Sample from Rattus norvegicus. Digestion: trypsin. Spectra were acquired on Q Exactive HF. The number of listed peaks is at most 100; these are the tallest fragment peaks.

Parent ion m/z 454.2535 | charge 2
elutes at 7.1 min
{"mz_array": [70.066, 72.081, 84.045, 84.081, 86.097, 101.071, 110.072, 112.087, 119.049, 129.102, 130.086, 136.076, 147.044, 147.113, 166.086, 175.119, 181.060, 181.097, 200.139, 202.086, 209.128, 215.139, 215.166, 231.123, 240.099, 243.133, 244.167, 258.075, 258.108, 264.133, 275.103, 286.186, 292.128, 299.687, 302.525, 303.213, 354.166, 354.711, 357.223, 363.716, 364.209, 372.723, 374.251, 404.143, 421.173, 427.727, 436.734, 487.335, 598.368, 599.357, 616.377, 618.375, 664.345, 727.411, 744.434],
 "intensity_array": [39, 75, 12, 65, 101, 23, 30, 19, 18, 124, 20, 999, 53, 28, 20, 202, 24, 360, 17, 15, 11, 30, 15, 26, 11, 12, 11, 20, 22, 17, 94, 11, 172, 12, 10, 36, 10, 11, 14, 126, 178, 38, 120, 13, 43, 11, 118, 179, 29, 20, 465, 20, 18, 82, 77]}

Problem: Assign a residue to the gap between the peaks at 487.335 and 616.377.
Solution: A gap of 129.042 fits glutamate (E), residue mass 129.043.

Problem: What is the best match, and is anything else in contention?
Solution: YQEIAKR - 0.99

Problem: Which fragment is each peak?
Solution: 84.045 [imm(E-H2O)], 84.081 [imm(K-NH3)], 86.097 [imm(L/I)], 101.071 [imm(Q)], 112.087 [imm(R-NH3)], 136.076 [imm(Y)], 175.119 [y1], 200.139 [int AK], 215.139 [int EI-CO], 240.099 [int QE-H2O], 243.133 [int EI], 244.167 [y4²⁺], 258.108 [int QE], 264.133 [a2], 275.103 [b2-NH3], 286.186 [y2-NH3], 292.128 [b2], 299.687 [y5-H2O²⁺], 303.213 [y2], 357.223 [y3-NH3], 363.716 [y6-H2O²⁺], 364.209 [y6-NH3²⁺], 372.723 [y6²⁺], 374.251 [y3], 404.143 [b3-NH3], 421.173 [b3], 487.335 [y4], 598.368 [y5-H2O], 599.357 [y5-NH3], 616.377 [y5], 727.411 [y6-NH3], 744.434 [y6]

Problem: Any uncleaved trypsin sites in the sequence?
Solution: missed=1; after K6.

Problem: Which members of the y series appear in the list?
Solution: y1, y2, y3, y4, y5 and y6.